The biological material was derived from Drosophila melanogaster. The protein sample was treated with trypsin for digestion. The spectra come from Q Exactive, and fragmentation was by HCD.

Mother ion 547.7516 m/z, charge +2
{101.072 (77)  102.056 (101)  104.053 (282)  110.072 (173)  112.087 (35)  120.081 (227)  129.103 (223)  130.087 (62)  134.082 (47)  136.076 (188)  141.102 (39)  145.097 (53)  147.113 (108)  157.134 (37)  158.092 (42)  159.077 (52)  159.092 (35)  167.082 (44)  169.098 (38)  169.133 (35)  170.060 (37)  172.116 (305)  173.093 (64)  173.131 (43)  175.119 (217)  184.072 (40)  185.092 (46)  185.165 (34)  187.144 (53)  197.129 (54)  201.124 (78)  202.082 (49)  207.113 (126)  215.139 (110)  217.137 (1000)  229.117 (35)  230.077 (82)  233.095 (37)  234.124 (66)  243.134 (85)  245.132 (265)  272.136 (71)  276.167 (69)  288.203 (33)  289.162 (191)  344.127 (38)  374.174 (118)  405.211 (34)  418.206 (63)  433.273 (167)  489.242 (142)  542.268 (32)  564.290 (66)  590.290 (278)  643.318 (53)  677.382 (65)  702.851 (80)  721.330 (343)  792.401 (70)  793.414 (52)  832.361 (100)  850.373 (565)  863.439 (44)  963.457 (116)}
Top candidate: MLEMTAENR (prob. 99%)
Modifications: none
Chemical formula: C43H75N13O16S2
Calculated monoisotopic mass: 1093.4896 Da
Precursor mass error: -0.9 ppm
Protein match: Protein panoramix (Panx, Q9W2H9)
Protein positions: 194-202
Protein's organism: Drosophila melanogaster
Observed mass: 1093.489 Da
Stretches of unproven order: none
Explained peaks: y1 at 175.119; y2 at 289.162; y3 at 418.206; y4 at 489.242; y5 at 590.290; y6 at 721.330; y7 at 850.373; y8 at 963.457; b2 at 245.132; b3 at 374.174; y1-NH3 at 158.092; y2-NH3 at 272.136; y7-H2O at 832.361; a2 at 217.137; int. TA-CO at 145.097; int. TA at 173.093; int. LE-CO at 215.139; int. MT at 233.095; int. LE at 243.134; imm(E) at 102.056; imm(M) at 104.053; imm(R-NH3) at 112.087